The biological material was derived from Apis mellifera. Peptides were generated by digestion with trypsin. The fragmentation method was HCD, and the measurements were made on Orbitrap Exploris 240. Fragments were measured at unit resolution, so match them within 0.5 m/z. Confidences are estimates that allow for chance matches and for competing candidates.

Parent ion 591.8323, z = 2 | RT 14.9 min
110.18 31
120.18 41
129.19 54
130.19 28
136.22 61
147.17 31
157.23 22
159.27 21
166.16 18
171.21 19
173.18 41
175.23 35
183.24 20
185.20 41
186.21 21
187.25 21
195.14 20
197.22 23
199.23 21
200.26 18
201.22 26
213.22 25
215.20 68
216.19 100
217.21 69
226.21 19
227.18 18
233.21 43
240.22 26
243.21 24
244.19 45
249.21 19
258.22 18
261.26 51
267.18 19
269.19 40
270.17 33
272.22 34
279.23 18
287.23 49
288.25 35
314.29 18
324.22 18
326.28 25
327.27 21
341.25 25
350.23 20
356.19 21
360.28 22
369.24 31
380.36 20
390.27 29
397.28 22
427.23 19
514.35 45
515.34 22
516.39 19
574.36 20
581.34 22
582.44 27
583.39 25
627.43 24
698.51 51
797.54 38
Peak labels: y1 +R (175.23), y3 +GQ (360.28), y5 +GP (514.35), y6 +I (627.43), y6^2+ (314.29), y7 +A (698.51), y8 +V (797.54), b2 +QG (186.21), b3 +T (287.23), y1-H2O (157.23), b3-H2O (269.19), b4-NH3 (369.24)
ID: QGTVVAIGPGQR
Probability: 99%
Alternative assignments: none in contention
PTMs: none; Chemical formula: C50H87N17O16; Calculated mass: 1181.6517 Da; Precursor error: -1.4 ppm; Matched intensity: 20%; Cleavages seen: 8 of 11; Protein match: 10 kDa heat shock protein, mitochondrial (552531, A0A7M7RB30); Location: 44-55; Species: Apis mellifera; Termini: one end was not made by the enzyme; Stretches of unproven order: Q1-G2, G8-P9, G10-Q11